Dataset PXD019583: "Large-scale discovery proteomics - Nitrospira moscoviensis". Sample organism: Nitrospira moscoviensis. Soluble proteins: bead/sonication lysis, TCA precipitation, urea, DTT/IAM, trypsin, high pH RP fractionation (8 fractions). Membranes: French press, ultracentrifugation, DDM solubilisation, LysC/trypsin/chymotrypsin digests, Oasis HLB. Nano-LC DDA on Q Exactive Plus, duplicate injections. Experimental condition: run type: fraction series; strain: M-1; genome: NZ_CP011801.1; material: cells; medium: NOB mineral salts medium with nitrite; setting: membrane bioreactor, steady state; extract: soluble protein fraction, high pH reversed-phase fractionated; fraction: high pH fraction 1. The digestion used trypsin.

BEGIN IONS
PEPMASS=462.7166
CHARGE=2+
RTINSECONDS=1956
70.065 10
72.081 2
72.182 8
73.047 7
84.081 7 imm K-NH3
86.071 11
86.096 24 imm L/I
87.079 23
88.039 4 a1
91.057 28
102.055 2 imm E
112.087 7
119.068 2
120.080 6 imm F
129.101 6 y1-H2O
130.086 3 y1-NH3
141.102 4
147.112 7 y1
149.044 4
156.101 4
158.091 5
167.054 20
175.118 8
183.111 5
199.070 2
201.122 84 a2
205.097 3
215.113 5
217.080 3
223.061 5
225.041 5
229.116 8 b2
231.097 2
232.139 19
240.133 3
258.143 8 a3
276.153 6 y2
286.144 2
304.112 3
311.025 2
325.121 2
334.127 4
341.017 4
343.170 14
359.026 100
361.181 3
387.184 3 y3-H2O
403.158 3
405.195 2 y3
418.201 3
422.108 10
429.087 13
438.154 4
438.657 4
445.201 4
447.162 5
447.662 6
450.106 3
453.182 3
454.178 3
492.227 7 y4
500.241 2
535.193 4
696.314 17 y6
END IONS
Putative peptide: DLGFSEEK 0.99
Theoretical neutral mass: 923.4236 Da
Precursor error: -5.4 ppm
Backbone bonds with an ion: 5 of 7
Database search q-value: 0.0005
Protein: HigA2-like helix-turn-helix domain-containing protein (NITMOv2_4364, A0A0K2GIG5)
Species: Nitrospira moscoviensis
Measured neutral mass: 923.419 Da